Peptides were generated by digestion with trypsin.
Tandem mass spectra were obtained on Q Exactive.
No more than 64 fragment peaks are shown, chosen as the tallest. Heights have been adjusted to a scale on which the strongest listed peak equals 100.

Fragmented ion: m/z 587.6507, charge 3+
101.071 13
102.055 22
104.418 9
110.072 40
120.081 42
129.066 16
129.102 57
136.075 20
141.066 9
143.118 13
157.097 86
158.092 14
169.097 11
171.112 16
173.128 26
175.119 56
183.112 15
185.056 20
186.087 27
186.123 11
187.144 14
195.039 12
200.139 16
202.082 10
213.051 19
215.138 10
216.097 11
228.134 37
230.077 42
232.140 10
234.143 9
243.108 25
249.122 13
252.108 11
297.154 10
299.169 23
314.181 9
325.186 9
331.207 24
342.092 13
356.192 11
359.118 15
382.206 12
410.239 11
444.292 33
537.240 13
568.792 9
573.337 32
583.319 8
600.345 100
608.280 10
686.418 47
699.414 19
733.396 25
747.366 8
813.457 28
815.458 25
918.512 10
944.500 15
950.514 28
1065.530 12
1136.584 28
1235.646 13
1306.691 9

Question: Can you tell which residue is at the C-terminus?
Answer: That is arginine (R).

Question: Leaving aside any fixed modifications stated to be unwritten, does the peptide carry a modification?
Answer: Nope.

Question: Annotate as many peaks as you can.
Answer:
y1 +R 175.119
y5 600.345
y6 +V 699.414
y7 +N 813.457
y8 +H 950.514
y10 +AD 1136.584
y10^2+ 568.792
y11 +V 1235.646
y12 +A 1306.691
b2 +VG 157.097
b3 +A 228.134
y1-NH3 158.092
y5-NH3 583.319
a2 129.102
a3 200.139
int(GA-CO) 101.071
int(GA) 129.066
int(AV-CO) 143.118
int(AV) 171.112
int(AN) 186.087
int(TL-CO) 187.144
int(TL) 215.138
int(GAN) 243.108
int(HN) 252.108
int(ANL) 299.169
int(GANL) 356.192
Imm-H 110.072

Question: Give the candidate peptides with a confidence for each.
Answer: VGANLAVADHNVPTLNR, very strong